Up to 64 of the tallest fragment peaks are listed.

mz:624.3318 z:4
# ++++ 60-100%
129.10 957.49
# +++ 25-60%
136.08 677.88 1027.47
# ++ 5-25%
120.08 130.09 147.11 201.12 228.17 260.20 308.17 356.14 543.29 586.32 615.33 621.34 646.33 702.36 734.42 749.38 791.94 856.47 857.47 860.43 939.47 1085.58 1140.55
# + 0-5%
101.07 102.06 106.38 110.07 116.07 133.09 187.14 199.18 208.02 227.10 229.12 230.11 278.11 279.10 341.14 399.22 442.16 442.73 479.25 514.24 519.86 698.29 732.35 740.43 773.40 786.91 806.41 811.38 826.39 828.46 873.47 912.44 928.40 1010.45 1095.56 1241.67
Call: VKETQYYDILGVKPSASPEEIK
Conf.: firm
Alternative assignments: -
Elemental formula: C113H180N26O37; Calculated mass: 2493.3003 Da; Precursor error: -0.9 ppm; Intensity explained: 85%; Backbone bonds with an ion: 15 of 21; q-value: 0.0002; Source protein: DnaJ homolog subfamily A member 4 (DNAJA4, Q8WW22); Protein positions: 2-23; Observed mass: 2493.298 Da; Order not shown by the fragments: V1-K2, E3-Q5, G11-V12, P18-E20
Identified fragments: {"101.07": "immonium Q", "102.06": "immonium E", "129.10": "y1-H2O+", "130.09": "y1-NH3+", "136.08": "immonium Y", "147.11": "y1+", "201.12": "int DI-CO", "227.10": "int PE", "228.17": "b2+", "229.12": "int DI", "230.11": "int TQ", "260.20": "y2+", "279.10": "int YD", "308.17": "y5++", "356.14": "int PEE", "399.22": "int DILG", "442.16": "int YYD", "479.25": "y9++", "514.24": "b8++", "543.29": "y10++", "586.32": "b5+", "615.33": "y5+", "621.34": "y12++", "677.88": "y13++", "702.36": "y6+", "732.35": "b6-NH3+", "734.42": "y14++", "749.38": "b6+", "773.40": "y7+", "791.94": "y15++", "860.43": "y8+", "873.47": "y16++", "912.44": "b7+", "939.47": "y9-H2O+", "957.49": "y9+", "1010.45": "b8-NH3+", "1027.47": "b8+", "1085.58": "y10+", "1140.55": "b9+", "1241.67": "y12+"}

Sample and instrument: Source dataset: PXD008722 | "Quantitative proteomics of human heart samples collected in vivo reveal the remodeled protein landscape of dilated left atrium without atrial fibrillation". The sample analysed here came from Homo sapiens. Sample conditions: material: right atrium biopsy; clinical group: mitral valve regurgitation; fraction: 8. For digestion, trypsin was used. Mass spectrometer: Q Exactive. Fragmentation method: HCD.